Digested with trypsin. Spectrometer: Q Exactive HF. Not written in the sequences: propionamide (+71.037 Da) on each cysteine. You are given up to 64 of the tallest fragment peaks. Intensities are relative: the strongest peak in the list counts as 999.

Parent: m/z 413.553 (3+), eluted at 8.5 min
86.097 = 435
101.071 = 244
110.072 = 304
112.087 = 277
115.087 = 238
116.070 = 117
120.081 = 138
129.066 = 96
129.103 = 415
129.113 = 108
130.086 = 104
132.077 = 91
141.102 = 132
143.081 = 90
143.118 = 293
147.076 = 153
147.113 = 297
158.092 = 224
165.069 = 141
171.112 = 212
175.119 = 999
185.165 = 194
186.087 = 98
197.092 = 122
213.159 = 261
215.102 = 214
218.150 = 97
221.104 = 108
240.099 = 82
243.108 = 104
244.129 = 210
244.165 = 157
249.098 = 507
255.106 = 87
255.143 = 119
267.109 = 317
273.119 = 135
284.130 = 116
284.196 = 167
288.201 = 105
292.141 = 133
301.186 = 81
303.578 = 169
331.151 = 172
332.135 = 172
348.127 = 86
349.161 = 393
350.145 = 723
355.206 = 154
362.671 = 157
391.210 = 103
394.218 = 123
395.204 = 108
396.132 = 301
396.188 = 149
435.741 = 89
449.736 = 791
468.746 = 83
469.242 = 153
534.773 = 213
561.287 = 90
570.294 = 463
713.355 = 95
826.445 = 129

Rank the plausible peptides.
1) VANQLDKDHAK | 0.99

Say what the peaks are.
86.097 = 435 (imm. L/I)
101.071 = 244 (imm. Q)
110.072 = 304 (imm. H)
112.087 = 277 (n/a)
115.087 = 238 (n/a)
116.070 = 117 (n/a)
120.081 = 138 (n/a)
129.066 = 96 (n/a)
129.103 = 415 (y1-H2O)
129.113 = 108 (n/a)
130.086 = 104 (y1-NH3)
132.077 = 91 (n/a)
141.102 = 132 (n/a)
143.081 = 90 (n/a)
143.118 = 293 (a2)
147.076 = 153 (n/a)
147.113 = 297 (y1)
158.092 = 224 (n/a)
165.069 = 141 (n/a)
171.112 = 212 (b2)
175.119 = 999 (n/a)
185.165 = 194 (n/a)
186.087 = 98 (n/a)
197.092 = 122 (n/a)
213.159 = 261 (n/a)
215.102 = 214 (n/a)
218.150 = 97 (y2)
221.104 = 108 (n/a)
240.099 = 82 (n/a)
243.108 = 104 (n/a)
244.129 = 210 (n/a)
244.165 = 157 (n/a)
249.098 = 507 (n/a)
255.106 = 87 (n/a)
255.143 = 119 (n/a)
267.109 = 317 (n/a)
273.119 = 135 (n/a)
284.130 = 116 (n/a)
284.196 = 167 (n/a)
288.201 = 105 (n/a)
292.141 = 133 (n/a)
301.186 = 81 (n/a)
303.578 = 169 (n/a)
331.151 = 172 (n/a)
332.135 = 172 (n/a)
348.127 = 86 (n/a)
349.161 = 393 (n/a)
350.145 = 723 (n/a)
355.206 = 154 (y3)
362.671 = 157 (n/a)
391.210 = 103 (n/a)
394.218 = 123 (n/a)
395.204 = 108 (b4-H2O)
396.132 = 301 (n/a)
396.188 = 149 (b4-NH3)
435.741 = 89 (n/a)
449.736 = 791 (n/a)
468.746 = 83 (y8-H2O++)
469.242 = 153 (y8-NH3++)
534.773 = 213 (y9++)
561.287 = 90 (y10-H2O++)
570.294 = 463 (y10++)
713.355 = 95 (y6)
826.445 = 129 (y7)